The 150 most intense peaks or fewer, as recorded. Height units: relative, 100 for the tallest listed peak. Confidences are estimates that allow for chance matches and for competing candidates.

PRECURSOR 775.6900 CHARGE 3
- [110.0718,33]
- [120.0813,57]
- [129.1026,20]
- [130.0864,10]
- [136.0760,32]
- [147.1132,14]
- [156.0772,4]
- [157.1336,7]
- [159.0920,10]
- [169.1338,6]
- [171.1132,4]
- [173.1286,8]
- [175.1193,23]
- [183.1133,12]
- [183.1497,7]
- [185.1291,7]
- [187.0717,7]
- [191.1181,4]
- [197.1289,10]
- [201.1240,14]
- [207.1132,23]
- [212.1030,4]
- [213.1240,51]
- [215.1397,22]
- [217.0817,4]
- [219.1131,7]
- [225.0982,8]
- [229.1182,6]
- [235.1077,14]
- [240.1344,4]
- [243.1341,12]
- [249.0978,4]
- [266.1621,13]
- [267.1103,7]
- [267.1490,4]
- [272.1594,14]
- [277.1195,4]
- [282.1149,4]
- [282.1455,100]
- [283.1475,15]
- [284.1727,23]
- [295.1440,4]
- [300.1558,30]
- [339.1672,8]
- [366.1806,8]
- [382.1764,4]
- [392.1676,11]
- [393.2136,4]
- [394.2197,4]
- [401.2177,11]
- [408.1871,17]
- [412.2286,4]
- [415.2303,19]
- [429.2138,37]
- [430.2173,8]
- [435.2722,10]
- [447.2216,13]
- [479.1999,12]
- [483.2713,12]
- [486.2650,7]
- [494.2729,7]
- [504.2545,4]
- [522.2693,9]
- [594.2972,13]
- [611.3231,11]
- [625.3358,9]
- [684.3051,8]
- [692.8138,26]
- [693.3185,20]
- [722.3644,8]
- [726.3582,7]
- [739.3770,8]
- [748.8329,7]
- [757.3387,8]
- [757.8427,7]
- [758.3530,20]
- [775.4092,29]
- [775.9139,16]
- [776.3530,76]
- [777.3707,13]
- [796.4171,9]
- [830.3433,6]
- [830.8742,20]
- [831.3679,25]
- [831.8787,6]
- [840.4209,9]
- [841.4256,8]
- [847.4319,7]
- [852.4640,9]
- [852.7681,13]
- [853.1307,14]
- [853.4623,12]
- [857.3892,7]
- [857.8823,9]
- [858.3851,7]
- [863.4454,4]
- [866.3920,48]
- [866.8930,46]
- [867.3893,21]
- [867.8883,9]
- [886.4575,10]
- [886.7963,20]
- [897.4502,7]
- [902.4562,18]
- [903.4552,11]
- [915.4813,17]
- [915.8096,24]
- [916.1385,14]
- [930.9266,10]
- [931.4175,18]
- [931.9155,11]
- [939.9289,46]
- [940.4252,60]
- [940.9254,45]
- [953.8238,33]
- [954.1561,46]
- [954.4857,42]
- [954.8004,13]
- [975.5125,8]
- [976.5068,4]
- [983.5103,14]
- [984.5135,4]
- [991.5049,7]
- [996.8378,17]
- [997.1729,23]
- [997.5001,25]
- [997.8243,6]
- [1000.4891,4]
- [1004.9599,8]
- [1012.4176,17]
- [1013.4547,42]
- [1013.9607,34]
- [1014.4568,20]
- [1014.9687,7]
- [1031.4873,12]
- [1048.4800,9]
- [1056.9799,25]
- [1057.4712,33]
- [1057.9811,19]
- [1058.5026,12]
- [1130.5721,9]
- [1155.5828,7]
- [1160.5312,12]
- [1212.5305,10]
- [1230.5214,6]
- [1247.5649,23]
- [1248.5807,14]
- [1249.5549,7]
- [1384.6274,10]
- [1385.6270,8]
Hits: {"[Acetyl]-GLSFFAFEHSEEYQQAQHK": "99%"}
Theoretical neutral mass: 2324.0498 Da; Cleavages seen: 17 of 18; Source protein: Ribosome quality control complex subunit TCF25 (TCF25, Q9BQ70); Protein's organism: Homo sapiens
Identified fragments:
147.1132 y1
284.1727 y2
412.2286 y3
483.2713 y4
611.3231 y5
739.3770 y6
902.4562 y7
1031.4873 y8
1160.5312 y9
1247.5649 y10
1384.6274 y11
692.8138 y11++
757.3387 y12++
830.8742 y13++
866.3920 y14++
939.9289 y15++
1013.4547 y16++
1056.9799 y17++
213.1240 b2
300.1558 b3
447.2216 b4
594.2972 b5
857.8823 b14++
129.1026 y1-H2O
130.0864 y1-NH3
266.1621 y2-H2O
267.1490 y2-NH3
394.2197 y3-H2O
722.3644 y6-NH3
1230.5214 y10-NH3
684.3051 y11-NH3++
748.8329 y12-NH3++
857.3892 y14-H2O++
930.9266 y15-H2O++
931.4175 y15-NH3++
1004.9599 y16-NH3++
1048.4800 y17-NH3++
282.1455 b3-H2O
429.2138 b4-H2O
185.1291 a2
272.1594 a3
173.1286 LS-CO internal
183.1133 LS-H2O internal
191.1181 FA-CO internal
201.1240 LS internal
207.1132 SF-CO internal
217.0817 SE internal
219.1131 FA internal
225.0982 HS internal
235.1077 SF internal
249.0978 EH-H2O internal
267.1103 EH internal
277.1195 FE internal
295.1440 FF internal
366.1806 FFA internal
382.1764 SFF internal
110.0718 H immonium
120.0813 F immonium
136.0760 Y immonium
283.1475 b3-H2O isotope
430.2173 b4-H2O isotope
693.3185 y11++ isotope
757.8427 y12++ isotope
858.3851 b14++ isotope
866.8930 y14++ isotope
867.3893 y14++ 2nd isotope
867.8883 y14++ 3rd isotope
903.4552 y7 isotope
931.9155 y15-NH3++ isotope
940.4252 y15++ isotope
940.9254 y15++ 2nd isotope
1013.9607 y16++ isotope
1014.4568 y16++ 2nd isotope
1385.6270 y11 isotope

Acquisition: Taxonomy: Homo sapiens. Protease: trypsin. How were the ions fragmented? By HCD.